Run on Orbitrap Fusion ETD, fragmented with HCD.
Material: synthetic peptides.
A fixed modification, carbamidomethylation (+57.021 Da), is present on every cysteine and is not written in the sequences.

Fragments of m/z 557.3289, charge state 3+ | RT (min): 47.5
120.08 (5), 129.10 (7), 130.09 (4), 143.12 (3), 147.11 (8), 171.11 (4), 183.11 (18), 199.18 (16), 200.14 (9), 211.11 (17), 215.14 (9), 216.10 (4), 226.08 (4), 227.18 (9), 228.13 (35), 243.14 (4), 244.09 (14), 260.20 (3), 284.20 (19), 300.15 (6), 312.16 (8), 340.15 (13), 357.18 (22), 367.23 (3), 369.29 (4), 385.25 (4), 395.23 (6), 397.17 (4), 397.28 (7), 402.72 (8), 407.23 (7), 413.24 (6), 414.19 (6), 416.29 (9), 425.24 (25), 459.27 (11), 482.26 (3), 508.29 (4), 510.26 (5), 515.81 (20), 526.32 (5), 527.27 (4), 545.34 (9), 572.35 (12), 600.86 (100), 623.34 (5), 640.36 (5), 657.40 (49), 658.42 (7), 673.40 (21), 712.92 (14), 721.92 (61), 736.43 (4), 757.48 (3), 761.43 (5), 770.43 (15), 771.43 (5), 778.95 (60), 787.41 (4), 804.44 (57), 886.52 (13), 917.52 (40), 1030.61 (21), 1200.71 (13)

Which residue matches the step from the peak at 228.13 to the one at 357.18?
Gap 129.05: glutamate (E), residue mass 129.04.

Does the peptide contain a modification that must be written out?
The answer is no.

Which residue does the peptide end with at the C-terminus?
K, lysine.

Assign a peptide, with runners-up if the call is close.
LNELGLLIMQERIK
Reliability: confident

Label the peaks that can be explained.
129.10 [y1-H2O], 130.09 [y1-NH3], 143.12 [int LG-CO], 147.11 [y1], 171.11 [int LG], 199.18 [int LL-CO], 200.14 [a2], 211.11 [b2-NH3], 215.14 [int EL-CO], 216.10 [int NE-CO], 226.08 [int NE-H2O], 227.18 [int LL], 228.13 [b2], 243.14 [int EL], 244.09 [int NE], 260.20 [y2], 284.20 [int LGL], 300.15 [int ELG], 340.15 [b3-NH3], 357.18 [b3], 397.28 [int LGLL], 402.72 [y6++], 413.24 [int ELGL], 414.19 [int NELG], 416.29 [y3], 459.27 [y7++], 510.26 [b5-NH3], 515.81 [y8++], 545.34 [y4], 572.35 [y9++], 600.86 [y10++], 623.34 [b6-NH3], 640.36 [b6], 657.40 [y11++], 673.40 [y5], 712.92 [y12-H2O++], 721.92 [y12++], 736.43 [b7-NH3], 770.43 [y13-NH3++], 778.95 [y13++], 787.41 [y6-NH3], 804.44 [y6], 917.52 [y7], 1030.61 [y8], 1200.71 [y10]